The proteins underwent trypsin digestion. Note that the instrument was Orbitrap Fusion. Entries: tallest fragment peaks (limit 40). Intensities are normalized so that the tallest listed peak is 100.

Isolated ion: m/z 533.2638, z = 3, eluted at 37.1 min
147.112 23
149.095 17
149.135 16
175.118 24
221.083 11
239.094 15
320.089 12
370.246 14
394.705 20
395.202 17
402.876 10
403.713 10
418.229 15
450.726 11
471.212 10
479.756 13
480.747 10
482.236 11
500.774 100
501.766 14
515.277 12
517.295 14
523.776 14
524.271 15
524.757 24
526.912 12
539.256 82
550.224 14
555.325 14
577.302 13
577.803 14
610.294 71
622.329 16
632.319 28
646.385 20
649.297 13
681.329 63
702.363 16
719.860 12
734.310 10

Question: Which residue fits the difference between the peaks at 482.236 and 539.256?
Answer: The distance between the peaks is 57.020, which fits the residue mass of glycine (G), 57.021.

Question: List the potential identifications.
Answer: KGALQGM[+15.9949]SQAAGGYSR
Confidence in the match: 99%

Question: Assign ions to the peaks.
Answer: y1 (175.118), b4 (370.246), b8++ (395.202), y4 (482.236), y5 (539.256), b6 (555.325), y6 (610.294), y7 (681.329), b7 (702.363)

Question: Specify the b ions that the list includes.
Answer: b4, b6, b7 and b8.

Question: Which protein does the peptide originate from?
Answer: Large ribosomal subunit assembly factor BipA (typA, A0A3E2VGP6, Enterocloster citroniae), residues 429 to 444 (shared; other genes: 1).